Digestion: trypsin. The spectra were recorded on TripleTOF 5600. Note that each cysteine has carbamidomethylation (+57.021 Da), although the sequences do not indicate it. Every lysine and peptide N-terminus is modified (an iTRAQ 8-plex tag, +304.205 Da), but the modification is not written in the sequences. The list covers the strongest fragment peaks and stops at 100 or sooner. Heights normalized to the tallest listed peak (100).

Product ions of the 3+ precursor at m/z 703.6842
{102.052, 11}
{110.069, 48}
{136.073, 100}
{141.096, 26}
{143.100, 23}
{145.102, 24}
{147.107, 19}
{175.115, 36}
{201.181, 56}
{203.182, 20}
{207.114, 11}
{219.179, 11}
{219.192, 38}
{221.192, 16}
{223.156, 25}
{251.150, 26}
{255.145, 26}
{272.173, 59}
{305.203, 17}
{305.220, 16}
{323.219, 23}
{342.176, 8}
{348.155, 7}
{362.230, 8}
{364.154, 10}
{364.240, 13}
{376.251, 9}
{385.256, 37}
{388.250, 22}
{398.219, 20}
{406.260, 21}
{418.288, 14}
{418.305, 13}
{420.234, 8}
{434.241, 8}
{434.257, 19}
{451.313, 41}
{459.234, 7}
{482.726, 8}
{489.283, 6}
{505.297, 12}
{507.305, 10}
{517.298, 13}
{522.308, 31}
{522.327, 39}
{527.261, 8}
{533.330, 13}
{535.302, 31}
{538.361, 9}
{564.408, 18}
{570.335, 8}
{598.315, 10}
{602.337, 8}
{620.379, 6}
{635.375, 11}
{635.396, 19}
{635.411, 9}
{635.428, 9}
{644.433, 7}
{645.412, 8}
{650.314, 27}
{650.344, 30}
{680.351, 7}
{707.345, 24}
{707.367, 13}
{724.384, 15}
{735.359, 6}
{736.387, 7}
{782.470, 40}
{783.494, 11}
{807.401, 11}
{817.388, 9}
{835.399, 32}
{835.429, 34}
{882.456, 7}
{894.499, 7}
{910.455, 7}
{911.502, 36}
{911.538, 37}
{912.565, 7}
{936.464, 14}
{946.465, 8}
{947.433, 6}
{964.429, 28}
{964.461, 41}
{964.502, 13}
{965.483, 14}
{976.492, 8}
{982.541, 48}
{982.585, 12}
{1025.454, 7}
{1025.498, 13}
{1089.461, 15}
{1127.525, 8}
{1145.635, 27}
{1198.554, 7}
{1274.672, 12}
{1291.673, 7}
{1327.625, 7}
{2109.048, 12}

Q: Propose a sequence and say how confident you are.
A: TEDGQEYAEFLHLPR [99%]

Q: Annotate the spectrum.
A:
- imm H, 110.069
- imm Y, 136.073
- y1, 175.115
- y2-NH3, 255.145
- y2, 272.173
- int AEF, 348.155
- y3, 385.256
- int FLH, 398.219
- b1, 406.260
- y4-NH3, 505.297
- a2, 507.305
- b2-H2O, 517.298
- y4, 522.308
- int EFLH, 527.261
- b2, 535.302
- y5, 635.396
- b4, 707.345
- y6, 782.470
- b5-H2O, 817.388
- b5, 835.399
- y7-NH3, 894.499
- b13-H2O++, 910.455
- y7, 911.502
- b6-NH3, 947.433
- b6, 964.461
- y8, 982.541
- b7, 1127.525
- b8, 1198.554
- y10, 1274.672
- parent, 2109.048

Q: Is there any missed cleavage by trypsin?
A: The peptide contains none.

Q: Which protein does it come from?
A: Dynamin-related protein 1C (Ahy_B03g062456, A0A444ZU90), residues 80 to 94 (shared; other genes: 1).